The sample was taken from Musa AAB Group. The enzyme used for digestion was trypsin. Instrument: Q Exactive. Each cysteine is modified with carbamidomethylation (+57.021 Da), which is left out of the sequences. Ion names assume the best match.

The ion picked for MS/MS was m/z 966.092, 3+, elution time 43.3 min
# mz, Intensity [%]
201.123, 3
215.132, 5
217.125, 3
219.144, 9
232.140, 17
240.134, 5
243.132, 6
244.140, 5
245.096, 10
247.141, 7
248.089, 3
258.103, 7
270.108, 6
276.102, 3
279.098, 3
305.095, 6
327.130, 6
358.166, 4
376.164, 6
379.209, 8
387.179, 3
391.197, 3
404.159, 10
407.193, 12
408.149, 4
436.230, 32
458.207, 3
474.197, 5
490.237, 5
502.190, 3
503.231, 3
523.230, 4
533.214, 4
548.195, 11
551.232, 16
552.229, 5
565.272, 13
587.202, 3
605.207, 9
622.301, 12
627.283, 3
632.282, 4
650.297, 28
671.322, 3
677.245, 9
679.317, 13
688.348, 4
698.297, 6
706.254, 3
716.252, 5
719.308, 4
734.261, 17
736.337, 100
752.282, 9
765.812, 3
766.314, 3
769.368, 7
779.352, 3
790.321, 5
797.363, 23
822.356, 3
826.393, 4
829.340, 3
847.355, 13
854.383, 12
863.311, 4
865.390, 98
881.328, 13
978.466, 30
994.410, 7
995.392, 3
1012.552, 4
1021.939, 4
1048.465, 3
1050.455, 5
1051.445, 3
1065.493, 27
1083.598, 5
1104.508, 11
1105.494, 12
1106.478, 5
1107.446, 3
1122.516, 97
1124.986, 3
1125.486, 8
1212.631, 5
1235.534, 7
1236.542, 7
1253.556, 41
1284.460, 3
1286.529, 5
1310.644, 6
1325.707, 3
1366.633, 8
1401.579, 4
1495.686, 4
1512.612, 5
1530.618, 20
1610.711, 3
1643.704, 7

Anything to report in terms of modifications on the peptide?
No, none to report.

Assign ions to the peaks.
y_2 +GR: 232.140
y_3 +F: 379.209
y_4 +G: 436.230
y_5 +E: 565.272
y_6 +N: 679.317
y_7 +G: 736.337
y_9 +LE: 978.466
y_10 +S: 1065.493
y_11 +G: 1122.516
y_12 +M: 1253.556
y_12^2: 627.283
y_13 +L: 1366.633
y_14 +E: 1495.686
y_15 +D: 1610.711
y_19^2: 1021.939
y_20^2 +G: 1050.455
b_2 +FV: 247.141
b_5 +CSG: 551.232
b_6 +V: 650.297
b_7 +F: 797.363
b_8 +G: 854.383
b_13: 1401.579
b_14 +E: 1530.618
b_15 +L: 1643.704
y_7-NH3: 719.308
y_10-NH3: 1048.465
y_11-H2O: 1104.508
y_12-H2O: 1235.534
y_12-NH3: 1236.542
b_5-H2O: 533.214
b_6-H2O: 632.282
b_7-H2O: 779.352
b_14-H2O: 1512.612
a_5: 523.230
a_6: 622.301
a_7: 769.368
a_8: 826.393
internal SL: 201.123
internal EL: 243.132
internal PGD: 270.108
internal MGS: 276.102
internal DY: 279.098
internal GPGD: 327.130
internal SGVF: 391.197
internal VCSG: 404.159
internal PGDYD: 548.195
internal PGDYDE: 677.245

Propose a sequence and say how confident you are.
FVCSGVFGPGDYDELMGSLEGNEGFGR
Assignment confidence: 99%

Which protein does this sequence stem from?
Alpha-1,4 glucan phosphorylase (GSMUA_145150.1, A0A804IYT3, Musa acuminata), residues 906 to 932.